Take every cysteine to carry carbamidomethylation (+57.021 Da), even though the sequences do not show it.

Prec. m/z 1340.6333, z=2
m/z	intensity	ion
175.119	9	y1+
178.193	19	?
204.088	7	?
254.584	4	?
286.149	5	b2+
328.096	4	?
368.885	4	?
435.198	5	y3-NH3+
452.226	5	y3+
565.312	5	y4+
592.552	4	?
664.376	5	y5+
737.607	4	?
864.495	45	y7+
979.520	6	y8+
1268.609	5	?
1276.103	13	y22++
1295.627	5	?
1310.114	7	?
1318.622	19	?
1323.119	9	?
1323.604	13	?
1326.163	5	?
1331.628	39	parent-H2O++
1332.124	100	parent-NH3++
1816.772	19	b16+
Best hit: ERPTPSLNNNCTTSEDSLVLYNR (90%)
Formula: C110H178N34O42S; Cleavages seen: 8 of 22; Observed mass: 2679.252 Da; Order not fixed by the main ion series: P3-E15, S17-L18, Y21-N22

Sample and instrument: The sample was taken from Homo sapiens. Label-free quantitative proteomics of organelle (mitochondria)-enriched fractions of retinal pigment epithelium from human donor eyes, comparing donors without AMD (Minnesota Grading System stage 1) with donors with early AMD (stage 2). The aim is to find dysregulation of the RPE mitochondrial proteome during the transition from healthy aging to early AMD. Sample details: material: retinal pigment epithelium, organelle-enriched fraction; clinical group: early AMD (Minnesota Grading System stage 2). Digestion enzyme: trypsin. Mass spectrometer: Orbitrap Fusion Lumos.